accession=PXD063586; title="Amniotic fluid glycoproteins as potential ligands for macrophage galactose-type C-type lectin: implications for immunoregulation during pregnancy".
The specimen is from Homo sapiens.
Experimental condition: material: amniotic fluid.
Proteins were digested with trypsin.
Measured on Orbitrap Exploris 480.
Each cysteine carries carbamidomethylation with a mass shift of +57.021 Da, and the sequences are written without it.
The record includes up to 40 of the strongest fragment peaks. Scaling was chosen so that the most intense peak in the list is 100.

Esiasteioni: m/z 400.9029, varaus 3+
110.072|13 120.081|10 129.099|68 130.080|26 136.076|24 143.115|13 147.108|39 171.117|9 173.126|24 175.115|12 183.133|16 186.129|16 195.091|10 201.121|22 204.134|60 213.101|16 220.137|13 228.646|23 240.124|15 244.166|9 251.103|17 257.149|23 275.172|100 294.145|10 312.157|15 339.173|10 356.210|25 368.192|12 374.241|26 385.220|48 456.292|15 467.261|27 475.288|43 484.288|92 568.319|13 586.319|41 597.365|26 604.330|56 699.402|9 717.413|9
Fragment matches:
y2: 204.134
y3: 275.172
y4: 374.241
y5: 475.288
y6: 604.330
y7: 717.413
b3: 385.220
b4: 484.288
y6-H2O: 586.319
y7-H2O: 699.402
b2-H2O²⁺: 120.081
b3-NH3: 368.192
b4-NH3: 467.261
a4: 456.292
Rank 1: KQQVLETVAGK (99%)
PTMs: none | Calculated monoisotopic mass: 1199.6874 Da | Backbone bonds with an ion: 7 of 10 | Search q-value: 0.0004 | From protein: Vascular endothelial growth factor receptor 1 (FLT1, P17948) | Protein positions: 340-350 | Protein's organism: Homo sapiens | Stretches of unproven order: K1-Q3, G10-K11